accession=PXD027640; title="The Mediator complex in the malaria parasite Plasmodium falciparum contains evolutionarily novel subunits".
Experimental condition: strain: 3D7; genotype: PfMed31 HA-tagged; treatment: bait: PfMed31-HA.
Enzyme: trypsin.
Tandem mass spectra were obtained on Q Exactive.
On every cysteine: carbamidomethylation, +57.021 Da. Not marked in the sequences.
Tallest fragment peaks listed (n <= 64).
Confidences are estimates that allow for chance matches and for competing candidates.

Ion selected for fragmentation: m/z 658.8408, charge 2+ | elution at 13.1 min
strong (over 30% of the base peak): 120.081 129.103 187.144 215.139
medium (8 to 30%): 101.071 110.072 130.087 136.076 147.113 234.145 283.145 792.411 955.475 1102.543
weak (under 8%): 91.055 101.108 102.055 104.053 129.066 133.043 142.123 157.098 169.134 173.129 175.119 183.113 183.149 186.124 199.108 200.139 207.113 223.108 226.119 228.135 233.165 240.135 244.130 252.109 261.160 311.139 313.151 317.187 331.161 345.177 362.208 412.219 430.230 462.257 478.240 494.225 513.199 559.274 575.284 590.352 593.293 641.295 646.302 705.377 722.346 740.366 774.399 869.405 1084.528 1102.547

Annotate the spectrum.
[(147.113, "y1 +K"), (234.145, "y2 +S"), (462.257, "y4 +VE"), (590.352, "y5 +K"), (705.377, "y6 +D"), (792.411, "y7 +S"), (955.475, "y8 +Y"), (478.240, "y8 2+"), (1102.543, "y9 +F"), (215.139, "b2 +TI"), (362.208, "b3 +F"), (129.103, "y1-H2O"), (130.087, "y1-NH3"), (345.177, "y3-H2O"), (774.399, "y7-H2O"), (1084.528, "y9-H2O"), (187.144, "a2"), (233.165, "int(IF-CO)"), (244.130, "int(DK)"), (261.160, "int(IF)"), (283.145, "int(FY-CO)"), (311.139, "int(FY)"), (313.151, "int(SDK-H2O)"), (331.161, "int(SDK)"), (430.230, "int(SDKV)"), (494.225, "int(YSDK)"), (513.199, "int(FYSD)"), (101.108, "immonium K"), (102.055, "immonium E"), (120.081, "immonium F"), (136.076, "immonium Y")]

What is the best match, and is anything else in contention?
{"TIFYSDKVESK": "secure"}

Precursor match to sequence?
Error in ppm: +0.8 (calculated m/z 658.8403).